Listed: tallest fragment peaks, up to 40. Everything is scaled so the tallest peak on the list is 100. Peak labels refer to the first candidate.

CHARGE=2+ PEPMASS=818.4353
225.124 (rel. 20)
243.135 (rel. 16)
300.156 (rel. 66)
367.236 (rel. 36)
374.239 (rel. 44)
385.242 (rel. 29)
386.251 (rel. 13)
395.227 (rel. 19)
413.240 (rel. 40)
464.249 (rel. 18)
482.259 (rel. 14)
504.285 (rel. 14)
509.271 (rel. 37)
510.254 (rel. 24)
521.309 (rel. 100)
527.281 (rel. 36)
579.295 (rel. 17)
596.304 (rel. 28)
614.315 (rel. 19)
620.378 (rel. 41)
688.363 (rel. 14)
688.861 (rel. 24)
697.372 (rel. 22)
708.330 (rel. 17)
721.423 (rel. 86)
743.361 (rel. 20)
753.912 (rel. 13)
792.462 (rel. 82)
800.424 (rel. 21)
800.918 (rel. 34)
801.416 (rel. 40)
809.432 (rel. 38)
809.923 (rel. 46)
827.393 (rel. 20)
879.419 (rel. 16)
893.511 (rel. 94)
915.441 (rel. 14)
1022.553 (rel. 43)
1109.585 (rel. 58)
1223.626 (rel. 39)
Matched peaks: 374.239 y3+ +NLK | 521.309 y4+ +F | 620.378 y5+ +V | 721.423 y6+ +T | 792.462 y7+ +A | 893.511 y8+ +T | 1022.553 y9+ +E | 1109.585 y10+ +S | 1223.626 y11+ +N | 697.372 y13++ +GL | 753.912 y14++ +L | 243.135 b2+ +EL | 300.156 b3+ +G | 413.240 b4+ +L | 527.281 b5+ +N | 614.315 b6+ +S | 743.361 b7+ +E | 915.441 b9+ +TA | 504.285 y4-NH3+ | 688.363 y13-H2O++ | 688.861 y13-NH3++ | 225.124 b2-H2O+ | 395.227 b4-H2O+ | 509.271 b5-H2O+ | 510.254 b5-NH3+ | 596.304 b6-H2O+ | 809.432 precursor-H2O++ | 809.923 precursor-NH3++
Interpretation: ELGLNSETATVFNLK, 0.99
Calculated monoisotopic mass: 1634.8516 Da | Explained intensity: 80% | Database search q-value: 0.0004

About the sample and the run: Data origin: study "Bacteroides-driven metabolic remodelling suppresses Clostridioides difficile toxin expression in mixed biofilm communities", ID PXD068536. Sample organism: Phocaeicola dorei CL02T00C15. Experimental condition: strain: CL02T00C15; medium: SAB+ broth. The proteins were cleaved with trypsin. The measurements were made on timsTOF Pro.